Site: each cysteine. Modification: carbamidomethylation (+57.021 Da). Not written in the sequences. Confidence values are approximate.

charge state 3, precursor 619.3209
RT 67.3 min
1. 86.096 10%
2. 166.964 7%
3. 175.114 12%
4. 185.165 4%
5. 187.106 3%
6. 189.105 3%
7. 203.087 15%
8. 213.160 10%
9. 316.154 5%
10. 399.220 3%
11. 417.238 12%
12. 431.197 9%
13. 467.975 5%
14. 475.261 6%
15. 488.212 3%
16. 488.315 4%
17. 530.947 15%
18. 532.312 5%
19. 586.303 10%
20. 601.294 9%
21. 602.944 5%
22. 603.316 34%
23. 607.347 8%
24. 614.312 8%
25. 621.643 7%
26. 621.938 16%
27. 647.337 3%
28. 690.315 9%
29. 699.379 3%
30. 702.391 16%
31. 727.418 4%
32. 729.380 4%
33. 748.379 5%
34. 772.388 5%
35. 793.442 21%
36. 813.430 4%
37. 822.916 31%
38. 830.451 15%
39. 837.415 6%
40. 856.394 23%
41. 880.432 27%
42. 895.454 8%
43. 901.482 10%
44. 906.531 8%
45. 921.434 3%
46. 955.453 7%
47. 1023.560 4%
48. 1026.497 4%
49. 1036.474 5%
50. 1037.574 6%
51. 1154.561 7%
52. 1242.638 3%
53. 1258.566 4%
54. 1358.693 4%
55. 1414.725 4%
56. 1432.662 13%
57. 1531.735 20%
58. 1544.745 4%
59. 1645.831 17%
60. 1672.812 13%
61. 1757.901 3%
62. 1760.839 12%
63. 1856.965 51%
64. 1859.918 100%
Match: MGPIGSPSEVAQVQNSVR - fairly confident
Mods: none; Molecular formula: C77H130N24O27S; Calculated mass: 1854.9258 Da; Intensity explained: 21%; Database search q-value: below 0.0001; Order not shown by the fragments: M1-I4, G5-E9, N15-R18
Explained peaks:
* 603.316 = y5
* 856.394 = b9
* 702.391 = y6
* 830.451 = y7
* 86.096 = imm. L/I
* 901.482 = y8
* 586.303 = y5-NH3
* 955.453 = b10
* 1154.561 = b12
* 475.261 = y4
* 1026.497 = b11
* 813.430 = y7-NH3
* 729.380 = y14++

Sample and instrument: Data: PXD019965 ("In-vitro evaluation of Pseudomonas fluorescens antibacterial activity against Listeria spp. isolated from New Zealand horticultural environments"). Source organism: Pseudomonas fluorescens. The sample: material: cells; medium: BHI broth; time: 24 h growth; extract: whole-cell lysate, tryptic digest. Digestion protease: trypsin. The mass spectrometer was TripleTOF 6600.